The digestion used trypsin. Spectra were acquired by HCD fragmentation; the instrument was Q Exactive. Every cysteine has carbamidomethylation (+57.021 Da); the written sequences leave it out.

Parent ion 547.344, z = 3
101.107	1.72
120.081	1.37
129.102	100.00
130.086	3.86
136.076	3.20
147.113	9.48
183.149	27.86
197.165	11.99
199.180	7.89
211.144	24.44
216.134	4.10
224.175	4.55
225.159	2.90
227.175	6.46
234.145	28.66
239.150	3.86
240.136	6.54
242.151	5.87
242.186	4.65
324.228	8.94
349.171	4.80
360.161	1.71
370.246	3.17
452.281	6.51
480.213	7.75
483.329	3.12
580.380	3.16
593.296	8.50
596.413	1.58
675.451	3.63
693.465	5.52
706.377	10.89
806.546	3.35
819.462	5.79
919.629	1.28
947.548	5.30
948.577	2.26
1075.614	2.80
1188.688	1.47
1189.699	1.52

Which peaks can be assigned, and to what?
y1 +K = 147.11 | y2 +S = 234.15 | y3 +D = 349.17 | y4 +M = 480.21 | y5 +I = 593.30 | y6 +I = 706.38 | y7 +I = 819.46 | y8 +K = 947.55 | y9 +Q = 1075.61 | y10 +I = 1188.69 | b2 +KL = 242.19 | b6 = 693.47 | y1-H2O = 129.10 | y1-NH3 = 130.09 | y2-H2O = 216.13 | b2-H2O = 224.18 | b2-NH3 = 225.16 | b6-H2O = 675.45 | a1 = 101.11 | LPI internal = 324.23 | IMD internal = 360.16 | IQK internal = 370.25 | IIQK internal = 483.33 | PIIQK internal = 580.38 | y10+i = 1189.70

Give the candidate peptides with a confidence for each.
KLPIIQKIIIMDSK, secure

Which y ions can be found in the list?
y1, y2, y3, y4, y5, y6, y7, y8, y9 and y10.

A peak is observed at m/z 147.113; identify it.
The peak at m/z 147.113 is the ion y1, which here means the last residue (K), charge 1+.